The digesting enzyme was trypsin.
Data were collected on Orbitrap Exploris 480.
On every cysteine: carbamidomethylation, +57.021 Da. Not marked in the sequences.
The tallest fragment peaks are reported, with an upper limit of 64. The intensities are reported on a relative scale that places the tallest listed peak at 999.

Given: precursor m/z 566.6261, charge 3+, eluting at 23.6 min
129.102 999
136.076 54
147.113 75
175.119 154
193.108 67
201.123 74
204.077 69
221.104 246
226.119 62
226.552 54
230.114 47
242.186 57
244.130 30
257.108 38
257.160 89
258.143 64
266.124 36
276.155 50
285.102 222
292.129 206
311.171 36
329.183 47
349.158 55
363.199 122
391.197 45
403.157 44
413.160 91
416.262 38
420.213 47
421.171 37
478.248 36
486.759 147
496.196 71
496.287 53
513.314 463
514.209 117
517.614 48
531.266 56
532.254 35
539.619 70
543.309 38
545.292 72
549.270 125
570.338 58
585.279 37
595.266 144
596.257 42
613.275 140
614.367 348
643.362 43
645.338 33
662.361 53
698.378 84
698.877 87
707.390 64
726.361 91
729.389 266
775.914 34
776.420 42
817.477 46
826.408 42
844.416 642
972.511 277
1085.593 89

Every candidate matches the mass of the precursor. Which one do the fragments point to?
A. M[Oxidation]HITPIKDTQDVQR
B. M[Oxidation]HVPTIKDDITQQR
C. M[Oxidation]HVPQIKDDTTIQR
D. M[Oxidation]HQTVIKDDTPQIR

Choice D, M[Oxidation]HQTVIKDDTPQIR. Matched b and y ions stand at 5 for A, 4 for B, 6 for C and 18 for D.

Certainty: 0.99
Assigned peaks: 175.12 [y1]; 201.12 [int(TV)]; 221.10 [b2-CH4SO]; 226.12 [int(PQ)]; 230.11 [int(QT)]; 242.19 [int(IK)]; 244.13 [int(KD)]; 257.11 [a2]; 257.16 [y4^2]; 266.12 [int(HQ)]; 285.10 [b2]; 311.17 [int(QTV-H2O)]; 329.18 [int(QTV)]; 413.16 [b3]; 416.26 [y3]; 478.25 [y8-NH3^2]; 486.76 [y8^2]; 496.20 [b4-H2O]; 496.29 [y4-NH3]; 513.31 [y4]; 514.21 [b4]; 517.61 [y13^3]; 545.29 [precursor-CH4SO^3]; 585.28 [a5]; 595.27 [b5-H2O]; 613.28 [b5]; 614.37 [y5]; 643.36 [y11^2]; 662.36 [b6-CH4SO]; 698.38 [y12-H2O^2]; 698.88 [y12-NH3^2]; 707.39 [y12^2]; 726.36 [b6]; 729.39 [y6]; 775.91 [y13^2]; 776.42 [y13^2 isotope]; 826.41 [y7-H2O]; 844.42 [y7]; 972.51 [y8]; 1085.59 [y9]